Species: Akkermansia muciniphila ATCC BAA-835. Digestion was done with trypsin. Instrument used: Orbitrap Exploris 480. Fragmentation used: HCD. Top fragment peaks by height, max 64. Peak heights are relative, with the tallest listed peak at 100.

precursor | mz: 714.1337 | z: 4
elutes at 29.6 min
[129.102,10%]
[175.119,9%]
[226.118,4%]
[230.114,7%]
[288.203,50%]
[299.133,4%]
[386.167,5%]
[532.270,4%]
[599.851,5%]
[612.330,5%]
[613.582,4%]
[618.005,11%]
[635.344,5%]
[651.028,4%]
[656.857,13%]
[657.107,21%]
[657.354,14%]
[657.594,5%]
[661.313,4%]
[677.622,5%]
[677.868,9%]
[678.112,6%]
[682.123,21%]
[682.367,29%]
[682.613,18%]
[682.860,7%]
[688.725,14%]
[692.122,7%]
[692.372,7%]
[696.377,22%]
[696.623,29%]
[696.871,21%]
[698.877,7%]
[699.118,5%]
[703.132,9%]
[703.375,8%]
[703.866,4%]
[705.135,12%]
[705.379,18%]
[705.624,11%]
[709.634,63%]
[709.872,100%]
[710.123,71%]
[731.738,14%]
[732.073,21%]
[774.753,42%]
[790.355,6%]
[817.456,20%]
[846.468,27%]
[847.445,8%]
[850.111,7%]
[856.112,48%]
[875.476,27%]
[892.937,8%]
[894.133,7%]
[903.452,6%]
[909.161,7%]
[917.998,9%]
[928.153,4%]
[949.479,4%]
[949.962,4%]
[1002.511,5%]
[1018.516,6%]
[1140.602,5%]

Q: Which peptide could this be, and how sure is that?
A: AGTSSKEELVPVRDGEQAALREIEIR
Confidence: 99%
Not ruled out: none

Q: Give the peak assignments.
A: y1 at 175.119, y2 at 288.203, y10 2+ at 599.851, y16 3+ at 618.005, y17 3+ at 651.028, y18 3+ at 688.725, y19 3+ at 731.738, y20 3+ at 774.753, y21 3+ at 817.456, y22 3+ at 846.468, y23 3+ at 875.476, y23 4+ at 656.857, y24 3+ at 909.161, y25 3+ at 928.153, y25 4+ at 696.377, b3 at 230.114, b6 at 532.270, b7 at 661.313, b8 at 790.355, b9 at 903.452, b10 at 1002.511, b13 2+ at 677.868, b24 3+ at 856.112, y16-NH3 2+ at 917.998, b4-H2O at 299.133, b5-H2O at 386.167, precursor-H2O 4+ at 709.634, precursor-NH3 4+ at 709.872, y23 4+ isotope at 657.107, y23 4+ 2nd isotope at 657.354, y25 4+ isotope at 696.623, y25 4+ 2nd isotope at 696.871, precursor-NH3 4+ isotope at 710.123, y19 3+ isotope at 732.073